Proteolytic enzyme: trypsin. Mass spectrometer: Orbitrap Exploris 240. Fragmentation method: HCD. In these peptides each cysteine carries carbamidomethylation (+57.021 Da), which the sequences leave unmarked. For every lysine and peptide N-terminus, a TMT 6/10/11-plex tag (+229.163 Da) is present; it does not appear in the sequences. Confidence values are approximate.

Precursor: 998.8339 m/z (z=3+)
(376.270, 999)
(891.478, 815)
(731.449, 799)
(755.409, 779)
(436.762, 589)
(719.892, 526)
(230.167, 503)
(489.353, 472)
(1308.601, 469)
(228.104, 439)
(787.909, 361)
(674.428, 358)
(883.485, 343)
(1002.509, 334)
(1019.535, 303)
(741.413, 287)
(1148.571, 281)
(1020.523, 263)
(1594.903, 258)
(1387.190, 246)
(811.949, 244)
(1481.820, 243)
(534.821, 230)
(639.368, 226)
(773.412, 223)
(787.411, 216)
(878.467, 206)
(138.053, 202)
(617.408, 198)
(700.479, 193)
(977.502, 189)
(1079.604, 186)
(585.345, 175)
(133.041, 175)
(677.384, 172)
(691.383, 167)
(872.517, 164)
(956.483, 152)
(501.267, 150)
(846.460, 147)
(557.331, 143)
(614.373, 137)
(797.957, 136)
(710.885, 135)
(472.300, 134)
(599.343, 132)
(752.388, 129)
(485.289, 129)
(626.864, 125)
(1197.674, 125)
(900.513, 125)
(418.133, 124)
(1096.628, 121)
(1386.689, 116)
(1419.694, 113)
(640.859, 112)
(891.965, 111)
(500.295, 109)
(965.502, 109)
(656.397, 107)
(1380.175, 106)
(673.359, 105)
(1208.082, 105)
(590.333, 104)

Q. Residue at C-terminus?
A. Lysine, written K.

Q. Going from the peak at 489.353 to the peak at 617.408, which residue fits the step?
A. The residue matching the gap of 128.055 is glutamine (Q), residue mass 128.059.

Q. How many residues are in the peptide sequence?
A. It has 23 residues.

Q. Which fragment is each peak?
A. 376.270 y1 | 489.353 y2 | 617.408 y3 | 674.428 y4 | 731.449 y5 | 891.478 y6 | 1019.535 y7 | 1148.571 y8 | 1308.601 y9 | 500.295 b3 | 656.397 b4 | 900.513 b6 | 1096.628 b8 | 1197.674 b9 | 599.343 b9^2 | 787.411 b13^2 | 1002.509 y7-NH3 | 639.368 b4-NH3 | 883.485 b6-NH3 | 1079.604 b8-NH3 | 590.333 b9-H2O^2 | 472.300 a3 | 872.517 a6 | 977.502 p-CH4SO^3 | 418.133 internal CEQ | 133.041 imm C(cam) | 230.167 cleaved tag | 787.909 b13^2+i

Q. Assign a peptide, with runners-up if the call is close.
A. GNVRPFPVTM[Oxidation]TGAICEQCGGQIK (prob. 0.99)

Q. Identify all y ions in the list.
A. y1, y2, y3, y4, y5, y6, y7, y8 and y9.